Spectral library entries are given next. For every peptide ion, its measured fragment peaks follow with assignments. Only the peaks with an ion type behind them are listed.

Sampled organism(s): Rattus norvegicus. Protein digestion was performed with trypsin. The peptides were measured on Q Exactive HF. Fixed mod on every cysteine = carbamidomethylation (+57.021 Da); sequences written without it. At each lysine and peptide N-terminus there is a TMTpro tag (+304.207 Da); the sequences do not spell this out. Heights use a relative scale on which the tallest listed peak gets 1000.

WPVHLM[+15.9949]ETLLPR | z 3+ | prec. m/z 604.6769
- 110.071=1000 H immonium
- 687.415=885 b3
- 811.468=682 y7-CH4SO
- 491.294=532 b1
- 1061.611=331 y9-CH4SO
- 824.474=308 b4
- 728.431=242 y6
- 924.551=198 y8-CH4SO
- 599.388=168 y5
- 659.420=149 a3
- 560.351=141 a2
- 255.145=124 y2-NH3
- 796.479=106 a4
- 588.347=103 b2
- 272.172=100 y2
- 305.214=90 tag ion
- 463.300=82 a1
- 159.092=71 W immonium
- 251.150=66 internal-HL
- 498.340=65 y4
- 1296.672=65 b8-H2O
- 223.155=65 internal-HL-CO
- 175.119=58 y1
- 875.465=55 y7
- 988.551=46 y8
- 385.256=43 y3
- 1213.635=41 b7
- 710.420=41 y6-H2O
- 334.187=35 internal-PVH
- 469.282=30 b5^2
Probability correct: 99%

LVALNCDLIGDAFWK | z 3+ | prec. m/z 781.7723
- 1090.588=1000 b7
- 588.404=976 b3
- 701.488=952 b4
- 637.399=849 y2
- 451.320=667 y1
- 815.530=637 b5
- 517.367=449 b2
- 784.467=435 y3
- 1027.553=423 y6
- 1203.672=375 b8
- 390.107=230 internal-NCD
- 975.561=215 b6
- 418.298=200 b1
- 276.065=190 internal-CD
- 855.504=186 y4
- 1073.562=133 b7-NH3
- 120.081=127 F immonium
- 503.192=116 internal-LNCD
- 970.531=92 y5
- 1140.637=91 y7
- 159.092=73 W immonium
- 275.081=68 internal-NC
- 305.214=60 tag ion
- 286.140=58 internal-IGD
- 228.134=53 internal-LN
- 389.149=47 internal-CDL
- 1175.677=46 a8
- 1316.755=46 b9
- 244.093=45 internal-GDA
- 620.372=43 y2-NH3
- 1186.646=43 b8-NH3
- 390.303=38 a1
- 787.535=31 a5
- 673.494=31 a4
- 1009.542=30 y6-H2O
- 299.171=25 internal-ALN
- 357.177=22 internal-IGDA
Probability correct: 99%

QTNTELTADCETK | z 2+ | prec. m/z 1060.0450
- 841.440=1000 y4
- 878.453=951 b5
- 433.273=822 b1
- 991.538=750 b6
- 1128.553=744 y7
- 1278.650=741 b9
- 1027.504=629 y6
- 451.320=578 y1
- 956.467=577 y5
- 1241.636=524 y8
- 552.367=510 y2
- 1051.040=506 p-H2O^2
- 1092.585=503 b7
- 1686.815=403 y12
- 648.363=379 b3
- 305.214=313 tag ion
- 1567.725=297 b11
- 749.411=295 b4
- 1163.622=259 b8
- 534.321=246 b2
- 1370.679=242 y9
- 1668.778=230 b12
- 1471.728=221 y10
- 681.410=208 y3
- 1585.770=182 y11
- 405.278=169 a1
- 850.458=161 a5
- 1145.611=143 b8-H2O
- 1074.575=123 b7-H2O
- 1438.680=116 b10
- 963.543=104 a6
- 721.416=100 a4
- 860.443=88 b5-H2O
- 1261.624=65 b9-NH3
- 1650.755=64 b12-H2O
- 1352.672=62 y9-H2O
Probability correct: 99%

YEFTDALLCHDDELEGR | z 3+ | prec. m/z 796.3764
- 1130.454=1000 y9
- 1031.501=976 b6
- 970.423=913 y8
- 960.464=875 b5
- 833.364=604 y7
- 1243.538=586 y10
- 597.321=521 b2
- 744.389=431 b3
- 1144.585=421 b7
- 718.337=412 y6
- 110.071=381 H immonium
- 603.310=326 y5
- 120.081=304 F immonium
- 232.140=287 y2
- 2387.115=273 p
- 827.426=245 b4-H2O
- 1427.659=192 y12
- 845.437=183 b4
- 1356.621=175 y11
- 468.278=163 b1
- 1113.428=162 y9-NH3
- 942.453=150 b5-H2O
- 474.267=138 y4
- 1257.670=127 b8
- 1913.853=102 b13
- 175.119=96 y1
- 253.094=95 internal-HD
- 217.082=87 internal-TD
- 305.215=86 tag ion
- 1542.684=84 y13
- 1643.733=83 y14
- 298.097=78 internal-CH
- 136.076=77 Y immonium
- 1784.814=72 b12
- 361.183=60 y3
- 1790.800=60 y15
- 1003.506=59 a6
- 1116.590=56 a7
- 440.283=53 a1
Probability correct: 99%

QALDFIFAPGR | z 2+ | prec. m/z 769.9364
- 1538.864=1000 p
- 807.450=424 y7
- 732.421=157 b4
- 879.489=132 b5
- 1106.599=113 y10
- 312.166=102 y3-NH3
- 992.573=93 b6
- 329.193=82 y3
- 433.273=81 b1
- 120.081=68 F immonium
- 922.477=60 y8
- 1139.642=50 b7
- 1035.561=46 y9
- 1210.678=46 b8
- 175.119=43 y1
- 504.310=42 b2
- 400.230=39 y4
- 547.298=36 y5
- 305.214=28 tag ion
- 617.394=27 b3
- 660.383=25 y6
- 405.278=20 a1
- 383.204=19 y4-NH3
- 760.930=15 p-H2O^2
- 905.451=14 y8-NH3
- 851.496=14 a5
- 112.087=11 R-NH3 immonium
- 158.092=11 y1-NH3
Probability correct: 99%